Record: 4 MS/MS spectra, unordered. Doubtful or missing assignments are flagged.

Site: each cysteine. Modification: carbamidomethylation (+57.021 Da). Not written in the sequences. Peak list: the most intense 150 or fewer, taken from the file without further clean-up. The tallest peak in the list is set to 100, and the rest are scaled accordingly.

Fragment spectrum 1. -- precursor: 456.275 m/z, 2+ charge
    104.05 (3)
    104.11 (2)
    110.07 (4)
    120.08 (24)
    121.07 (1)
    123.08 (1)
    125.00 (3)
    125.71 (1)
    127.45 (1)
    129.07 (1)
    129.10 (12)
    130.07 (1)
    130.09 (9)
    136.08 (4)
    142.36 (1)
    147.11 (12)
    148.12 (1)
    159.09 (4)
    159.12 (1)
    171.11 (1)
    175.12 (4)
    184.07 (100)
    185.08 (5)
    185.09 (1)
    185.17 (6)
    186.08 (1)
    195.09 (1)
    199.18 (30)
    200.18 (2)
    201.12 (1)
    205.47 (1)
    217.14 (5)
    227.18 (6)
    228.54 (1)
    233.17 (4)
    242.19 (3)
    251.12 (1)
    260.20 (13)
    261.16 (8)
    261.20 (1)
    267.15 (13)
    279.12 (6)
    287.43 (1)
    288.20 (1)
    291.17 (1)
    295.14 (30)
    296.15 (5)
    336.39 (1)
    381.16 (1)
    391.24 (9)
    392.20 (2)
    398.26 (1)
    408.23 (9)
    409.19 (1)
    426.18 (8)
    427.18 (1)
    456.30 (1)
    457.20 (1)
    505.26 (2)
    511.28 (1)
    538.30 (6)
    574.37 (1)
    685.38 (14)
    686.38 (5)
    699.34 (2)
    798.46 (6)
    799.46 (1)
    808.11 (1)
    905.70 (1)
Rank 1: ILFFMLK
Confidence in the match: 99%
Backbone bonds with an ion: 6 of 6; Protein: WD domain-containing protein (NCU03051, Q7SCL0); Position in protein: 878-884; Organism: Neurospora crassa
Fragment assignments:
199.18 a2
120.08 F immonium
685.38 y5
260.20 y2
129.10 y1-H2O
147.11 y1
408.23 LFF internal
130.09 y1-NH3
391.24 y3
426.18 FFM internal
227.18 b2
798.46 y6
538.30 y4
686.38 y5 M+1
242.19 y2-H2O
104.05 M immonium
392.20 FML internal
200.18 a2 M+1
799.46 y6 M+1
148.12 y1 M+1
261.20 y2 M+1

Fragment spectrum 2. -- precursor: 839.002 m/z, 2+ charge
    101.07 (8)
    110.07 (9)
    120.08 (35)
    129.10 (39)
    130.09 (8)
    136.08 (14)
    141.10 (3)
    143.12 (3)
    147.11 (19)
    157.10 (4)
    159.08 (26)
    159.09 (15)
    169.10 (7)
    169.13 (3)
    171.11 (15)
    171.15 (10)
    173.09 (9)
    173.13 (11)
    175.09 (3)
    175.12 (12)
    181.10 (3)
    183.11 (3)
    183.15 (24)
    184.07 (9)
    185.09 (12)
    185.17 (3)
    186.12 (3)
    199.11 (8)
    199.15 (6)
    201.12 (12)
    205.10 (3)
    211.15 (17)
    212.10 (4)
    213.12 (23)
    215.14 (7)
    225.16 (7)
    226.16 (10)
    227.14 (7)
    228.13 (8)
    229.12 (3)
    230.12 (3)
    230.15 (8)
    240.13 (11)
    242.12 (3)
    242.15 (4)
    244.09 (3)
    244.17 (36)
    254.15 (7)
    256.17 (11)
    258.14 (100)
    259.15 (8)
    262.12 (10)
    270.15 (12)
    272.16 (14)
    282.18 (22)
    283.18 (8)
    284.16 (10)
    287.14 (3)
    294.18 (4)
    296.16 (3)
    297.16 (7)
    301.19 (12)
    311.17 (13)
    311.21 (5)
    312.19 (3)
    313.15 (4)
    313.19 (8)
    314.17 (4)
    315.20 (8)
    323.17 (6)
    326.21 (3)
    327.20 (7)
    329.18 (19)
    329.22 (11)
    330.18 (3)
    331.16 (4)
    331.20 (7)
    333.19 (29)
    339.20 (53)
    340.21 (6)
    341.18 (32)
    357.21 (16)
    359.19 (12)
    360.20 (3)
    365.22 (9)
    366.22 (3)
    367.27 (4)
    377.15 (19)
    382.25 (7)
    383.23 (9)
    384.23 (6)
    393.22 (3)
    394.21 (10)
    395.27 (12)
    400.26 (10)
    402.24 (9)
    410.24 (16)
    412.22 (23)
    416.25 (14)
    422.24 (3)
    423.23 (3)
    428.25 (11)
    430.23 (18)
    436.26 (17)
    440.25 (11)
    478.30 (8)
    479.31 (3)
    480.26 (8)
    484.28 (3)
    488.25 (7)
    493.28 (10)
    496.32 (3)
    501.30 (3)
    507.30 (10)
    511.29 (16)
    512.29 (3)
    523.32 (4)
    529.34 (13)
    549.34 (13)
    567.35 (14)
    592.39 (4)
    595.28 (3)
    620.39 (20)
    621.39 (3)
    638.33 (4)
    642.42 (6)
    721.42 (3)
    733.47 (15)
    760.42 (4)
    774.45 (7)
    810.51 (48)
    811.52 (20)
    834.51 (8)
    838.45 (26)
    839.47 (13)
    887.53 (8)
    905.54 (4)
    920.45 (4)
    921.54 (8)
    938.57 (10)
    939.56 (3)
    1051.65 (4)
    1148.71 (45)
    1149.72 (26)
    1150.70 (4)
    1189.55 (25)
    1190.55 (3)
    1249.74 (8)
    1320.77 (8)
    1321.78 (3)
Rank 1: TGVVATPIQPALITAPK
Confidence in the match: 99%
Backbone bonds with an ion: 14 of 16; Protein: Elongator complex protein 1 (NCU01486, V5INF5); Position in protein: 788-804; Organism: Neurospora crassa
Fragment assignments:
258.14 b3
339.20 b4-H2O
810.51 y8
1148.71 y11
129.10 y1-H2O
244.17 y2
159.08 b2
1149.72 y11 M+1
282.18 PAL internal
811.52 y8 M+1
147.11 y1
436.26 PIQP internal
357.21 b4
511.29 b6-H2O
410.24 b5-H2O
272.16 VAT internal
416.25 y4
567.35 PALITA internal
529.34 y5
270.15 ATP internal
395.27 PALI internal
428.25 b5
329.22 a4
440.25 TPIQ internal
240.13 b3-H2O
256.17 GVV internal
226.16 y2-H2O
507.30 PIQPA internal
938.57 y9
400.26 a5
383.23 ATPI internal
315.20 y3
1249.74 y12
259.15 b3 M+1
101.07 Q immonium
130.09 y1-NH3
230.15 a3
921.54 y9-NH3
254.15 VAT-H2O internal
227.14 y2-NH3
297.16 QPA internal
327.20 GVVA internal
340.21 b4-H2O M+1
642.42 y6
294.18 TPI-H2O internal
1051.65 y10
496.32 PALIT internal
512.29 b6-H2O M+1
312.19 TPI internal
721.42 b8-H2O

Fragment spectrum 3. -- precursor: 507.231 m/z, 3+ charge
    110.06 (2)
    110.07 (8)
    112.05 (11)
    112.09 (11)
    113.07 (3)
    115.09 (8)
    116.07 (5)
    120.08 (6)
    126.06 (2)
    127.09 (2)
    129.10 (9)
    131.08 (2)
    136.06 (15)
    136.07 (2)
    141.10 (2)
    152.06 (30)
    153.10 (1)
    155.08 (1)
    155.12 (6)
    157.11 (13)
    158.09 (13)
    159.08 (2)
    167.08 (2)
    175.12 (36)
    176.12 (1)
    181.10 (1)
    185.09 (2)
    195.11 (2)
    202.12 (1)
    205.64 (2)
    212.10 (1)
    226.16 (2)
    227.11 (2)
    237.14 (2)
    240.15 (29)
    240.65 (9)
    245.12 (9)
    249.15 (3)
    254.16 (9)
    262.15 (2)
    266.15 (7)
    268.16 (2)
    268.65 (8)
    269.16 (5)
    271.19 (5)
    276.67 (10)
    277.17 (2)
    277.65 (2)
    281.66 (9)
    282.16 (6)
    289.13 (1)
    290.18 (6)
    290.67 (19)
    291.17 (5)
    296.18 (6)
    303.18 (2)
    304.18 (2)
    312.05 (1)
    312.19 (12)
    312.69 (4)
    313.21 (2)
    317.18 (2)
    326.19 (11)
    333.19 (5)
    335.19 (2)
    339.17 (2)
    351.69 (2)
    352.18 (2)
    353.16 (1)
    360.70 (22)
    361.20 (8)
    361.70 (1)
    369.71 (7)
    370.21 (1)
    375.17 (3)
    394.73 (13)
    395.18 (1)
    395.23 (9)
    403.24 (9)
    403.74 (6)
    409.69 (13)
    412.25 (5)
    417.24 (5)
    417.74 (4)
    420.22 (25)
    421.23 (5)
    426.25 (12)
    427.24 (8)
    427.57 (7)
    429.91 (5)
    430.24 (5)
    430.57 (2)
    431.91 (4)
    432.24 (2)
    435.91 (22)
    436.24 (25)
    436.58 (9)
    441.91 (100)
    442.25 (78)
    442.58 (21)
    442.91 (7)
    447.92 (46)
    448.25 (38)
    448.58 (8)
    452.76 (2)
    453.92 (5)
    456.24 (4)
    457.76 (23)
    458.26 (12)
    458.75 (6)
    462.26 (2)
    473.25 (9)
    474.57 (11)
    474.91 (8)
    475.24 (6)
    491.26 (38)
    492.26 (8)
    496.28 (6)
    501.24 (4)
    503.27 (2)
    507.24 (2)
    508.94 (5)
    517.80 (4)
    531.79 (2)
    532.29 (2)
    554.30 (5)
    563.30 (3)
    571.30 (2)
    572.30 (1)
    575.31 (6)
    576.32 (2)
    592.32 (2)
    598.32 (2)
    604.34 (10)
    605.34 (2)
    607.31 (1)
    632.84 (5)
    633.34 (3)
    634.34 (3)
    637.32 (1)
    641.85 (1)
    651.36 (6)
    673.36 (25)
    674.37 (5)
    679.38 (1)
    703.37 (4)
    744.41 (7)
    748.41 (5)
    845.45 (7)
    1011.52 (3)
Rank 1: RRPS(+79.97)TAS(+79.97)IASASR
Confidence in the match: 95%
Backbone bonds with an ion: 10 of 12; Protein: Hemolysin-III channel protein Izh2 (NCU04987, Q7S0E1); Position in protein: 21-33; Organism: Neurospora crassa
Fragment assignments:
491.26 y5
175.12 y1
240.15 b4-H3PO4²⁺
420.22 y4
673.36 y7-H3PO4
290.67 b5-H3PO4²⁺
409.69 b7-H3PO4²⁺
158.09 y1-NH3
157.11 b2²⁺
474.57 precursor-H3PO4³⁺
326.19 b6-H3PO4²⁺
112.09 R-NH3 immonium
604.34 y6
240.65 b4-H3PO4²⁺ M+1
245.12 y2-NH3
473.25 y5-H2O
492.26 y5 M+1
474.91 precursor-H3PO4³⁺ M+1
744.41 y8-H3PO4
845.45 y9-H3PO4
296.18 b2-NH3
475.24 precursor-H3PO4³⁺ M+2
291.17 b5-H3PO4²⁺ M+1
674.37 y7-H3PO4 M+1
333.19 y3
375.17 b6²⁺
313.21 b2
262.15 y2
205.64 b3²⁺
289.13 b4²⁺
176.12 y1 M+1

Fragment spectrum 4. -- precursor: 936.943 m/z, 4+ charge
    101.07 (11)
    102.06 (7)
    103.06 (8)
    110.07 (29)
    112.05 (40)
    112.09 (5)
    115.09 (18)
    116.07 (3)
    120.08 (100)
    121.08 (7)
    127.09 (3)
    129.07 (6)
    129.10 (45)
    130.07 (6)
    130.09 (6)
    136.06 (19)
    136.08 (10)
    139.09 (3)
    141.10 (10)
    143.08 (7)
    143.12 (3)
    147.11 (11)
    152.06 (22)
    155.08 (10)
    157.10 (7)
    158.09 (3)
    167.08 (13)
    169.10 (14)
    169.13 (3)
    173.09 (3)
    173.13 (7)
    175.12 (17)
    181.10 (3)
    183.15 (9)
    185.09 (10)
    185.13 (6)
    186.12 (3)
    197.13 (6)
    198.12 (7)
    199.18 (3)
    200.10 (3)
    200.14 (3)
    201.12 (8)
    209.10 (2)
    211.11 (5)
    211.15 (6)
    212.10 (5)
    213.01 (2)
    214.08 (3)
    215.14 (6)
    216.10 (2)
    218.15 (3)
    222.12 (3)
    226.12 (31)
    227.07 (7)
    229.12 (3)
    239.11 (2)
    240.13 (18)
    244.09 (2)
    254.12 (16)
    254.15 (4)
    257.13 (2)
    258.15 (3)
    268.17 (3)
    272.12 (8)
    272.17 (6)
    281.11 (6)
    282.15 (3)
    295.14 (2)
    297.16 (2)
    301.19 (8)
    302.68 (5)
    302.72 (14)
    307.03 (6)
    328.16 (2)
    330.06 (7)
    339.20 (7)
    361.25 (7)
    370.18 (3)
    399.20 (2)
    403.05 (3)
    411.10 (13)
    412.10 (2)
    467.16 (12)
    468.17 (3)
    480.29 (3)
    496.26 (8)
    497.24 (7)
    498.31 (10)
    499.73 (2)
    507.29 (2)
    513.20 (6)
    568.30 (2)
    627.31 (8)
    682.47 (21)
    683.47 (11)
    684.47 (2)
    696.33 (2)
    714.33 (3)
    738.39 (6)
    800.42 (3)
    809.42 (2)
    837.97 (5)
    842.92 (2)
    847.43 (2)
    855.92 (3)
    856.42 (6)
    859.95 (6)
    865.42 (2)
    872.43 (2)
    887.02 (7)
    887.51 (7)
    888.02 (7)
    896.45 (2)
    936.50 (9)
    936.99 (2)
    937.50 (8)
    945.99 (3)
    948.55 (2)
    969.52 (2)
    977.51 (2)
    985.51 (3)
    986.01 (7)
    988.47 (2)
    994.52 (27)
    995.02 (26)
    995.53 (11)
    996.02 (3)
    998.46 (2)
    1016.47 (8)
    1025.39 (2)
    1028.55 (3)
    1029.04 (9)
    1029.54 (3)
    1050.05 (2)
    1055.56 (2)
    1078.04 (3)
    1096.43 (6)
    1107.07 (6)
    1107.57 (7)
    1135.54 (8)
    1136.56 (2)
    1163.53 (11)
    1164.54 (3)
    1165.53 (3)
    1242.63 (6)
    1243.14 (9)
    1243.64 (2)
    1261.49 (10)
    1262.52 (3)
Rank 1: VRGNS(+79.97)MSSGSAFPSSPQPTTASNSPFHHTLVHTIK
Confidence in the match: 50%
Could also be: VRGNSMS(+79.97)SGSAFPSSPQPTTASNSPFHHTLVHTIK (confidence 15%); VRGNSMSS(+79.97)GSAFPSSPQPTTASNSPFHHTLVHTIK (confidence 10%); VRGNSMSSGS(+79.97)AFPSSPQPTTASNSPFHHTLVHTIK (confidence 10%)
Protein: Striatin Pro11 (ham-3, Q7SCF4); Position in protein: 626-660; Organism: Neurospora crassa
Fragment assignments (top candidate):
120.08 b2-NH3²⁺
129.10 y1-H2O
110.07 H immonium
994.52 y18²⁺
995.02 y18²⁺ M+1
254.12 PSS-H2O internal
995.53 y18²⁺ M+2
101.07 Q immonium
147.11 y1
1163.53 b12-H3PO4
1261.49 b12
498.31 y4
1243.14 y23²⁺ M+1
1016.47 b11-H3PO4
496.26 b5-H3PO4
272.12 PSS internal
627.31 b6-H3PO4
1107.57 y20²⁺ M+1
361.25 y3
986.01 y18-NH3²⁺
130.09 y1-NH3
1107.07 y20²⁺
1242.63 y23²⁺
1096.43 b11-H2O
513.20 b10-H2O²⁺
738.39 y20³⁺
112.09 R-NH3 immonium
800.42 y14-H2O²⁺
996.02 y18²⁺ M+3
945.99 y17²⁺
1164.54 b12-H3PO4 M+1
480.29 y4-H2O
985.51 y18-H2O²⁺
714.33 b7-H3PO4
948.55 y8
1243.64 y23²⁺ M+2
1050.05 y19-NH3²⁺
216.10 GSA internal
809.42 y14²⁺
1025.39 b10-H2O

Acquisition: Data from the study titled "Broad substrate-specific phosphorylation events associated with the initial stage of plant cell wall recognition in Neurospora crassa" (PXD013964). The specimen is from Neurospora crassa. Proteins were proteolysed with trypsin. Tandem mass spectra were obtained on Q Exactive.